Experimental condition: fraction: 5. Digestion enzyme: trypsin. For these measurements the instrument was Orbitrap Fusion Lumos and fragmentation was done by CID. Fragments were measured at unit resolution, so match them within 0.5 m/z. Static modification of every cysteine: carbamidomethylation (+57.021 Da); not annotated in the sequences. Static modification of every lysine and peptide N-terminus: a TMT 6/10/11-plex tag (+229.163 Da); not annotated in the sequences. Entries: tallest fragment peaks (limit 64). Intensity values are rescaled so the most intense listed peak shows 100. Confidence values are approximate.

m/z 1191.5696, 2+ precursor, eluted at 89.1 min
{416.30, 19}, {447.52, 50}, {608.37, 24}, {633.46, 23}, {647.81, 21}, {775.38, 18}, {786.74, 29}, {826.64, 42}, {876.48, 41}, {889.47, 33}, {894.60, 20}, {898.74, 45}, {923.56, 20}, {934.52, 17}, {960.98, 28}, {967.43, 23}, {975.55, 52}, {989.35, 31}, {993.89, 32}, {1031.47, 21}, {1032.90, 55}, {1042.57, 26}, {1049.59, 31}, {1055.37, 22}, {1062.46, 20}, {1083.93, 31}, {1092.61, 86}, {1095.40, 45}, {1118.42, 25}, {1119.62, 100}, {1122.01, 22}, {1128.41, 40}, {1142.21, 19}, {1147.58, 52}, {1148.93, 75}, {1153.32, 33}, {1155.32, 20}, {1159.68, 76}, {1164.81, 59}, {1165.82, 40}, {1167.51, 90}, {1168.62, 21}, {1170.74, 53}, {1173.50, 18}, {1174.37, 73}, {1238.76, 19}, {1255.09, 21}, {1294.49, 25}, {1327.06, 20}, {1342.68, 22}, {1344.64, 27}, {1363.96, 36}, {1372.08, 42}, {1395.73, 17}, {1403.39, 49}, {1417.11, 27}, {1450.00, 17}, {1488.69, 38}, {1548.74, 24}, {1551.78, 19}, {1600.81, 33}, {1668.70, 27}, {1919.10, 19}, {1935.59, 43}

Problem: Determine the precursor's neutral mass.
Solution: In daltons, 2381.125, from (m/z − 1.00728) × 2.

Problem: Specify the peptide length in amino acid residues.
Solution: 17 amino acid residues.

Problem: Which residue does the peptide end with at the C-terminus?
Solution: K, lysine.

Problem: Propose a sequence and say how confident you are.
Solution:
1) EGITTYFSGNCTMEDAK: confident

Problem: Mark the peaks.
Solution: 1167.51 b9-18 | 447.52 y2 | 1935.59 b15 | 826.64 y12^2 | 876.48 b6-18 | 1128.41 b8 | 1488.69 y11 | 1168.62 b9-18 13C | 923.56 y6 | 894.60 b6 | 416.30 b2

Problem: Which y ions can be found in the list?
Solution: y2, y6, y11 and y12.

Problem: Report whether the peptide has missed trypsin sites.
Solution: Zero missed sites.